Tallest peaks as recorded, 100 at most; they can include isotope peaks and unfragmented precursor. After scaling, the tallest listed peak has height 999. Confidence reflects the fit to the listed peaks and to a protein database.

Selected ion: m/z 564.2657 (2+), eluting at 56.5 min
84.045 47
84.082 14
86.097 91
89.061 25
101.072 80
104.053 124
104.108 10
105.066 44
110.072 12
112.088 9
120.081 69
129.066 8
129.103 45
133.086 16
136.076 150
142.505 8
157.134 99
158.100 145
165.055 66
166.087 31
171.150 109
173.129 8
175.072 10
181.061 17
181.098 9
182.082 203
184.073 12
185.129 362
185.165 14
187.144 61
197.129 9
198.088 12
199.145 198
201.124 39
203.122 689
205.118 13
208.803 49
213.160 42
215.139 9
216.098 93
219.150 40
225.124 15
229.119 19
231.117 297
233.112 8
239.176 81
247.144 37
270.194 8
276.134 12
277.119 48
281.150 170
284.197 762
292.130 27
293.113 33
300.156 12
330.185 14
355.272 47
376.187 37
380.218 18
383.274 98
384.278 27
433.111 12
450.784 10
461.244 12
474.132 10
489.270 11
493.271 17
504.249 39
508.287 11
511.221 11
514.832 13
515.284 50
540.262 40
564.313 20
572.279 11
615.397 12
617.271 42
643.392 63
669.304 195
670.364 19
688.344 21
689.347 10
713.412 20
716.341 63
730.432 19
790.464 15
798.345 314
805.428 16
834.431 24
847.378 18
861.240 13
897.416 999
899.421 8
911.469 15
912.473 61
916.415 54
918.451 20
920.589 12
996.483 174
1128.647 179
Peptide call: MVVEERCVY
Reliability: high
Modifications: none
Theoretical neutral mass: 1126.5151 Da
Precursor error: +1.5 ppm
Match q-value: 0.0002
Protein match: PRELI domain-containing protein 1, mitochondrial (PRELID1, Q9Y255)
Organism: Homo sapiens
Measured neutral mass: 1126.517 Da
Stretches of unproven order: R6-C7
Fragment annotation: 84.045 (imm E-H2O), 104.053 (imm M), 112.088 (imm R-NH3), 136.076 (imm Y), 171.150 (internal VV-CO), 182.082 (y1), 199.145 (internal VV), 201.124 (internal VE-CO), 203.122 (a2), 229.119 (internal VE), 231.117 (b2), 281.150 (y2), 330.185 (b3), 540.262 (y4), 669.304 (y5), 798.345 (y6), 847.378 (b7), 897.416 (y7), 996.483 (y8)

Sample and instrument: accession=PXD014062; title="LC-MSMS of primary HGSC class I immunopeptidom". Species of origin: Homo sapiens. The sample: material: ovarian tumor tissue; clinical group: high-grade serous ovarian carcinoma; extract: MHC class I immunoprecipitated peptides (W6/32). No enzymatic digestion preceded the measurement of these peptides. For these measurements the instrument was Q Exactive HF.